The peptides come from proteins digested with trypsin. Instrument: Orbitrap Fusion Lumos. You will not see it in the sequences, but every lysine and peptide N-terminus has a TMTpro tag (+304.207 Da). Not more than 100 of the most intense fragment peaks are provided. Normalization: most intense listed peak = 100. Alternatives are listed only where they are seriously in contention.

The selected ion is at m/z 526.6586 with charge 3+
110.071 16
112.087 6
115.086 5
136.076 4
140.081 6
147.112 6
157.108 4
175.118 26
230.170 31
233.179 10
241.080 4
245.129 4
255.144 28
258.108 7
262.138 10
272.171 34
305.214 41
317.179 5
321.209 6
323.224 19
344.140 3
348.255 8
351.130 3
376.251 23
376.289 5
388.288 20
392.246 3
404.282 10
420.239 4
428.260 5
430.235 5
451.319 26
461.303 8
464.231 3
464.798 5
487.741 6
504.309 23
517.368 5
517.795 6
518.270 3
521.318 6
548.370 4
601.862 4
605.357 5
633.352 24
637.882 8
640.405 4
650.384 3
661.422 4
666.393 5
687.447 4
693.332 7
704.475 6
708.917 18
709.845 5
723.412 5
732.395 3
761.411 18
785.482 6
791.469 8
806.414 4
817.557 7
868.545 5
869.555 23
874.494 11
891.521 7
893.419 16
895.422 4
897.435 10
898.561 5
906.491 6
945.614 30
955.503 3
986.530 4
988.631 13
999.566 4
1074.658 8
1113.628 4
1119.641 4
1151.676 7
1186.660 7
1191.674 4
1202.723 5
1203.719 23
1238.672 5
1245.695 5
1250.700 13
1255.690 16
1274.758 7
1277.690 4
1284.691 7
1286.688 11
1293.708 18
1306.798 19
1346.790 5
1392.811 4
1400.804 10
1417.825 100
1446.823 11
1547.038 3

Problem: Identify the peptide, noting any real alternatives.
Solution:
1. AQEQLKPR (prob. 99%)

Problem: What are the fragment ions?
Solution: [(112.087, "R-NH3 immonium"), (157.108, "y1-H2O"), (175.118, "y1"), (255.144, "y2-NH3"), (272.171, "y2"), (305.214, "tag ion"), (348.255, "a1"), (376.251, "b1"), (464.798, "y5-NH3^2+"), (504.309, "b2"), (601.862, "y7^2+"), (605.357, "a3"), (633.352, "b3"), (687.447, "y3-NH3"), (704.475, "y3"), (761.411, "b4"), (817.557, "y4"), (874.494, "b5"), (945.614, "y5"), (1074.658, "y6"), (1202.723, "y7"), (1306.798, "b6")]

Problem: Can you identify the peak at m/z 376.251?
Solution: Identity of m/z 376.251: b1 - the first residue (A), charge 1+.

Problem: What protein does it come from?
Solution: Radial spoke head protein 3 homolog A (Rsph3a, Q3UFY4), residues 219 to 226; number of other genes with the same peptide: 1.

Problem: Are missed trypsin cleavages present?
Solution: Zero.

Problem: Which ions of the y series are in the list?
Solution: y1, y2, y3, y4, y5, y6 and y7.